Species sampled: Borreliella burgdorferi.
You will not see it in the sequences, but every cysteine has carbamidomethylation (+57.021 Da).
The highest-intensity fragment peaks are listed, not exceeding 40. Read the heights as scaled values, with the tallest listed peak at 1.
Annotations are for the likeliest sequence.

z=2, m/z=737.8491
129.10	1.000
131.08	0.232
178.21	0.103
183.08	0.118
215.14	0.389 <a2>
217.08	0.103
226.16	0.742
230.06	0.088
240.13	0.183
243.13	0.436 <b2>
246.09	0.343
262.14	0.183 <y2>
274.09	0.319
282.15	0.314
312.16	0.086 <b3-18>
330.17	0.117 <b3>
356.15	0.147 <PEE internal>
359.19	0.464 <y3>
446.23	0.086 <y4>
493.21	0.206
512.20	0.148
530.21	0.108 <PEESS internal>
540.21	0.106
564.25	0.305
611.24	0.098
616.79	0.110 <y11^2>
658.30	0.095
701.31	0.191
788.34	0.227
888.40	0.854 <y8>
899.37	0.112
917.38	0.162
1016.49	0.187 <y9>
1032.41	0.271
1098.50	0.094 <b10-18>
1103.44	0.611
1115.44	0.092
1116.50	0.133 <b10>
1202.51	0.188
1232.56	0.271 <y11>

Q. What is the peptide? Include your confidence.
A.
  IESEKPEESSPKN(deam): 99%

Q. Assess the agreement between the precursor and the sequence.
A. Theory gives m/z 737.8490; the error is then +0.1 ppm.

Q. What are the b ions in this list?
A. b2, b3 and b10.

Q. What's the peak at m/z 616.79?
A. m/z 616.79 is assigned as y11^2, that is, the last 11 residues (SEKPEESSPKN), charge 2+.

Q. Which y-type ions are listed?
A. y2, y3, y4, y8, y9 and y11.